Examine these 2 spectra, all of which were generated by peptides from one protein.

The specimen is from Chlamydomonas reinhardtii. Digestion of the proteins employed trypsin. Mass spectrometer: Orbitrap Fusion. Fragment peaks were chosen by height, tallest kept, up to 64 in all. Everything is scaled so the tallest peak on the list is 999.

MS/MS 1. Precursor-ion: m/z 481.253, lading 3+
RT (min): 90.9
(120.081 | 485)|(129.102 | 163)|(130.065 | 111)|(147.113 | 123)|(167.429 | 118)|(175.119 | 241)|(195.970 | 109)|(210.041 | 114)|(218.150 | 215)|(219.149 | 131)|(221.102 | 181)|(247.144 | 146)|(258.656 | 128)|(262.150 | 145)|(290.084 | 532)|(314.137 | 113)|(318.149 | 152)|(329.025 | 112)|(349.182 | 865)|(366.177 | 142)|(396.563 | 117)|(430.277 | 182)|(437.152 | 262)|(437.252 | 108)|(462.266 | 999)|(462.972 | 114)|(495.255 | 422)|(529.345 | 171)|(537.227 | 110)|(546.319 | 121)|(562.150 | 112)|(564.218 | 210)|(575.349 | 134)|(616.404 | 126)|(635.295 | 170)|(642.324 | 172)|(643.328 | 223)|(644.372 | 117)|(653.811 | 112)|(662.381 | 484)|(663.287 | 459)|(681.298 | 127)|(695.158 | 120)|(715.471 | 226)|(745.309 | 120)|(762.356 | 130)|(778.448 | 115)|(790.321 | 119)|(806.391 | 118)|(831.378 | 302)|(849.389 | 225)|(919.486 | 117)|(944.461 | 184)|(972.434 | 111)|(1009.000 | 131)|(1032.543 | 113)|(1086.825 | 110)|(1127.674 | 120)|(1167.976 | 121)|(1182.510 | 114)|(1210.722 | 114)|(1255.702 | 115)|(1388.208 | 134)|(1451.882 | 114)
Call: EWEHVVSLLSSR (99%)
Matched peaks:
(120.081 | 485) none|(129.102 | 163) none|(130.065 | 111) none|(147.113 | 123) none|(167.429 | 118) none|(175.119 | 241) y(1)|(195.970 | 109) none|(210.041 | 114) none|(218.150 | 215) none|(219.149 | 131) none|(221.102 | 181) none|(247.144 | 146) none|(258.656 | 128) none|(262.150 | 145) y(2)|(290.084 | 532) none|(314.137 | 113) none|(318.149 | 152) none|(329.025 | 112) none|(349.182 | 865) y(3)|(366.177 | 142) internal EHV|(396.563 | 117) none|(430.277 | 182) none|(437.152 | 262) none|(437.252 | 108) none|(462.266 | 999) y(4)|(462.972 | 114) none|(495.255 | 422) none|(529.345 | 171) none|(537.227 | 110) none|(546.319 | 121) none|(562.150 | 112) none|(564.218 | 210) b(4)-H2O|(575.349 | 134) y(5)|(616.404 | 126) none|(635.295 | 170) none|(642.324 | 172) none|(643.328 | 223) none|(644.372 | 117) y(6)-H2O|(653.811 | 112) none|(662.381 | 484) y(6)|(663.287 | 459) b(5)-H2O|(681.298 | 127) b(5)|(695.158 | 120) none|(715.471 | 226) none|(745.309 | 120) none|(762.356 | 130) b(6)-H2O|(778.448 | 115) none|(790.321 | 119) none|(806.391 | 118) none|(831.378 | 302) none|(849.389 | 225) b(7)-H2O|(919.486 | 117) none|(944.461 | 184) none|(972.434 | 111) none|(1009.000 | 131) none|(1032.543 | 113) none|(1086.825 | 110) none|(1127.674 | 120) none|(1167.976 | 121) none|(1182.510 | 114) none|(1210.722 | 114) none|(1255.702 | 115) none|(1388.208 | 134) none|(1451.882 | 114) none

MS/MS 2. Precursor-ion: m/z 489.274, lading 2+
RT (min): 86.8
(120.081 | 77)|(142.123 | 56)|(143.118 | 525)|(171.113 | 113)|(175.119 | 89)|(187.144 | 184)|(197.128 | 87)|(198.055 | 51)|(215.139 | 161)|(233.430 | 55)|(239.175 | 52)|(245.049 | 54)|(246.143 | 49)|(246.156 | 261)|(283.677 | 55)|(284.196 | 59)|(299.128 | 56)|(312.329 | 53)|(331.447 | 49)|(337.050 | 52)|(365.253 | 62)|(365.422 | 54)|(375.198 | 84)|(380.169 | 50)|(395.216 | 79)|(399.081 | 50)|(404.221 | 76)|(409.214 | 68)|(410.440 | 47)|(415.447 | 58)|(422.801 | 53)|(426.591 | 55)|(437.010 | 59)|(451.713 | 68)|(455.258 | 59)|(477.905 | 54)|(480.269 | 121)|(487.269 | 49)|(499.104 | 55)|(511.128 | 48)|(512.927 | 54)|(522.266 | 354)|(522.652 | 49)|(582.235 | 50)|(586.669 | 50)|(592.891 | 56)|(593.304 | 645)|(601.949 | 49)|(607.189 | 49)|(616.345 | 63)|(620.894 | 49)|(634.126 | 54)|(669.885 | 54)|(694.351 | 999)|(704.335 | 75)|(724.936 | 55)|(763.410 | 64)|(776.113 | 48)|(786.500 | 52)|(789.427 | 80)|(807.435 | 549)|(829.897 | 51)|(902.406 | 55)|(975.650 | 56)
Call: GILTAFEAR (99%)
Matched peaks:
(120.081 | 77) imm F|(142.123 | 56) none|(143.118 | 525) a(2)|(171.113 | 113) b(2)|(175.119 | 89) y(1)|(187.144 | 184) internal LT-CO|(197.128 | 87) internal LT-H2O|(198.055 | 51) none|(215.139 | 161) internal LT|(233.430 | 55) none|(239.175 | 52) none|(245.049 | 54) none|(246.143 | 49) none|(246.156 | 261) y(2)|(283.677 | 55) none|(284.196 | 59) b(3)|(299.128 | 56) none|(312.329 | 53) none|(331.447 | 49) none|(337.050 | 52) none|(365.253 | 62) none|(365.422 | 54) none|(375.198 | 84) y(3)|(380.169 | 50) none|(395.216 | 79) y(7)-H2O++|(399.081 | 50) none|(404.221 | 76) y(7)++|(409.214 | 68) none|(410.440 | 47) none|(415.447 | 58) none|(422.801 | 53) none|(426.591 | 55) none|(437.010 | 59) none|(451.713 | 68) none|(455.258 | 59) none|(477.905 | 54) none|(480.269 | 121) p-H2O++|(487.269 | 49) none|(499.104 | 55) none|(511.128 | 48) none|(512.927 | 54) none|(522.266 | 354) y(4)|(522.652 | 49) none|(582.235 | 50) none|(586.669 | 50) none|(592.891 | 56) none|(593.304 | 645) y(5)|(601.949 | 49) none|(607.189 | 49) none|(616.345 | 63) none|(620.894 | 49) none|(634.126 | 54) none|(669.885 | 54) none|(694.351 | 999) y(6)|(704.335 | 75) none|(724.936 | 55) none|(763.410 | 64) none|(776.113 | 48) none|(786.500 | 52) none|(789.427 | 80) y(7)-H2O|(807.435 | 549) y(7)|(829.897 | 51) none|(902.406 | 55) none|(975.650 | 56) none

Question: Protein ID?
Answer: SET domain-containing protein (CHLRE_06g283200v5, A0A2K3DPS8).

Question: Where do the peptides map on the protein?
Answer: EWEHVVSLLSSR (152-163), GILTAFEAR (276-284).

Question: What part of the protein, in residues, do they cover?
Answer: 6% coverage, from 21 of 335 residues.